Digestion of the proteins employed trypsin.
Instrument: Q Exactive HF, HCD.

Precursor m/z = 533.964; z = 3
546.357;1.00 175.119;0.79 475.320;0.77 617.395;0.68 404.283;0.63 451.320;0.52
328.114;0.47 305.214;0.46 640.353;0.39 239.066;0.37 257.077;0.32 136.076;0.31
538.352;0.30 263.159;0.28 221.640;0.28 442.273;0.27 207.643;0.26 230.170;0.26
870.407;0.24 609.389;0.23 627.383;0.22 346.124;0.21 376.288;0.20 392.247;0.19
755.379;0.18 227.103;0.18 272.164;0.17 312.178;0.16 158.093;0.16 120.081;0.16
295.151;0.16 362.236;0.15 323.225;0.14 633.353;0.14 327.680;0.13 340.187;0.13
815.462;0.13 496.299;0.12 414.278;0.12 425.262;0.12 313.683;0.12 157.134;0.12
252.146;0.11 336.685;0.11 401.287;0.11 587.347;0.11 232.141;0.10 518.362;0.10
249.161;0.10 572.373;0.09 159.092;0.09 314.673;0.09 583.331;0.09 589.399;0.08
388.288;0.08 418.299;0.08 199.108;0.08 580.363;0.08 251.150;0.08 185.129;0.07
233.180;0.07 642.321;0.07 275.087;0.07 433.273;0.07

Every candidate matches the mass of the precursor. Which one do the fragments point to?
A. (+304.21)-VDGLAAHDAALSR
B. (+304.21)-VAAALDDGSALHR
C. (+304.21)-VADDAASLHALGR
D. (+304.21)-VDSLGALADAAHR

Pick B, (+304.21)-VAAALDDGSALHR. The number of matched b and y ions is 2 for A, 12 for B, 4 for C and 3 for D.

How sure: 0.99
Identified fragments: 175.119 = y1, 312.178 = y2, 425.262 = y3, 496.299 = y4, 583.331 = y5, 640.353 = y6, 755.379 = y7, 870.407 = y8, 404.283 = b1, 475.320 = b2, 546.357 = b3, 617.395 = b4, 158.093 = y1-NH3, 295.151 = y2-NH3, 376.288 = a1, 518.362 = a3, 589.399 = a4, 157.134 = int. AL-CO, 185.129 = int. AL, 251.150 = int. LH, 305.214 = tag ion